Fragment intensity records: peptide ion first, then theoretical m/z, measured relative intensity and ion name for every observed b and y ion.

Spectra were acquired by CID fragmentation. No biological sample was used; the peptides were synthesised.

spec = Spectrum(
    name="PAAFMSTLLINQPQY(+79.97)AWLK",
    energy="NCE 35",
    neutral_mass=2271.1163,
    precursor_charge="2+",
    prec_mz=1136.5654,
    mz=[387.203, 446.276, 517.313, 518.243, 605.275, 670.824, 706.323, 760.343, 819.407, 877.948, 888.402, 932.491, 943.468, 985.454, 1017.002, 1045.575, 1052.521, 1088.039, 1113.513, 1159.618, 1227.556, 1287.677, 1340.640, 1453.724, 1512.788, 1566.808, 1667.856, 1754.888, 1755.818, 1826.855, 1885.928],
    I=[4, 8, 7, 10, 10, 8, 2, 7, 18, 5, 3, 53, 5, 95, 13, 55, 5, 20, 32, 8, 100, 39, 64, 47, 4, 17, 8, 6, 20, 8, 2],
    ann=["b4", "y3", "y4", "b5", "b6", "y10²⁺", "b7", "y5", "b8", "y14²⁺", "y6", "b9", "y15²⁺", "y7", "y16²⁺", "b10", "y17²⁺", "y18²⁺", "y8", "b11", "y9", "b12", "y10", "y11", "b14", "y12", "y13", "y14", "b15", "b16", "y15"]
)

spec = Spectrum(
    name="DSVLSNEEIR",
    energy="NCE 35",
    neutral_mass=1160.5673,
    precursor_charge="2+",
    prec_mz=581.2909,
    mz=[175.119, 203.066, 288.203, 302.135, 330.669, 374.185, 415.219, 417.246, 430.727, 480.261, 502.251, 523.777, 546.288, 616.294, 660.331, 745.336, 747.363, 860.447, 874.379, 959.516, 987.463],
    I=[7, 2, 8, 26, 1, 2, 26, 10, 8, 31, 12, 9, 16, 4, 27, 5, 100, 75, 5, 6, 11],
    ann=["y1", "b2", "y2", "b3", "y5²⁺", "y6²⁺", "b4", "y3", "y7²⁺", "y8²⁺", "b5", "y9²⁺", "y4", "b6", "y5", "b7", "y6", "y7", "b8", "y8", "b9"]
)

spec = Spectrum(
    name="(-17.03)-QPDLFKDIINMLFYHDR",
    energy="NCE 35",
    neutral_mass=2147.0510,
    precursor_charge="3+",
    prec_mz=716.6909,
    mz=[209.092, 290.146, 295.638, 324.119, 369.172, 425.714, 427.205, 437.203, 470.742, 491.234, 527.284, 548.256, 584.271, 590.268, 604.798, 649.826, 661.340, 706.368, 737.337, 779.902, 782.901, 827.393, 850.421, 856.435, 861.434, 912.977, 929.963, 940.477, 970.490, 981.461, 987.477, 1053.562, 1095.504, 1167.604, 1208.588, 1298.645, 1411.729],
    I=[2, 4, 4, 7, 8, 7, 17, 10, 3, 5, 9, 12, 30, 51, 8, 15, 9, 4, 100, 2, 16, 12, 38, 15, 1, 2, 3, 32, 3, 11, 19, 12, 13, 24, 1, 9, 2],
    ann=["b2", "y2", "y4²⁺", "b3", "y5²⁺", "y6²⁺", "y3", "b4", "b8²⁺", "y7²⁺", "b9²⁺", "y8²⁺", "b5", "y4", "y9²⁺", "b11²⁺", "y10²⁺", "b12²⁺", "y5", "b13²⁺", "y12²⁺", "b7", "y6", "y13²⁺", "b14²⁺", "y14²⁺", "b15²⁺", "b8", "y15²⁺", "y7", "b16²⁺", "b9", "y8", "b10", "y9", "b11", "b12"]
)

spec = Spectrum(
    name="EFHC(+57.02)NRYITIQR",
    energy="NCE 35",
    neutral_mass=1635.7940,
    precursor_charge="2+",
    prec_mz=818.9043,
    mz=[303.178, 414.177, 416.262, 517.309, 560.753, 574.208, 611.277, 612.319, 630.393, 667.819, 680.849, 688.251, 731.848, 754.383, 793.457, 844.352, 1007.415, 1063.601, 1120.499, 1221.547, 1334.631, 1462.690],
    I=[2, 6, 2, 11, 2, 1, 3, 5, 7, 2, 8, 1, 3, 100, 17, 6, 3, 1, 8, 2, 8, 15],
    ann=["y2", "b3", "y3", "y4", "b8²⁺", "b4", "b9²⁺", "y9²⁺", "y5", "b10²⁺", "y10²⁺", "b5", "b11²⁺", "y11²⁺", "y6", "b6", "b7", "y8", "b8", "b9", "b10", "b11"]
)

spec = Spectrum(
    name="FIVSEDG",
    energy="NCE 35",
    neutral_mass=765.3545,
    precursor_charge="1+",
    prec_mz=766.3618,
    mz=[261.160, 320.109, 360.228, 407.141, 447.260, 506.209, 576.303, 619.293, 691.330],
    I=[15, 4, 28, 33, 19, 59, 65, 25, 100],
    ann=["b2", "y3", "b3", "y4", "b4", "y5", "b5", "y6", "b6"]
)

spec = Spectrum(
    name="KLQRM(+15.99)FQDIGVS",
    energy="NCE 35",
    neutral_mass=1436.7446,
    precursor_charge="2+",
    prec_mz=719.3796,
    mz=[375.224, 474.758, 526.346, 532.271, 588.813, 617.324, 655.332, 666.858, 673.381, 820.450, 948.508, 1063.535, 1176.619, 1196.573, 1309.657],
    I=[4, 2, 2, 23, 36, 14, 1, 100, 1, 3, 6, 13, 1, 2, 2],
    ann=["y4", "b7²⁺", "b4", "b8²⁺", "b9²⁺", "b10²⁺", "y11²⁺", "b11²⁺", "b5", "b6", "b7", "b8", "b9", "y10", "y11"]
)

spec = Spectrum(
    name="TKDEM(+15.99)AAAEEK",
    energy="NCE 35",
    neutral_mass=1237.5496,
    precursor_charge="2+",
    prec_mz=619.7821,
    mz=[230.150, 274.140, 276.155, 309.658, 311.131, 345.177, 405.198, 474.219, 476.235, 505.211, 546.729, 547.272, 569.258, 692.292, 763.329, 765.345, 834.366, 894.387, 963.409, 1009.414, 1092.451],
    I=[12, 2, 24, 2, 1, 8, 9, 8, 11, 3, 2, 15, 12, 4, 10, 21, 8, 22, 38, 100, 12],
    ann=["b2", "y5²⁺", "y2", "y6²⁺", "b5²⁺", "b3", "y3", "b4", "y4", "y9²⁺", "b10²⁺", "y5", "y10²⁺", "b6", "b7", "y7", "b8", "y8", "b9", "y9", "b10"]
)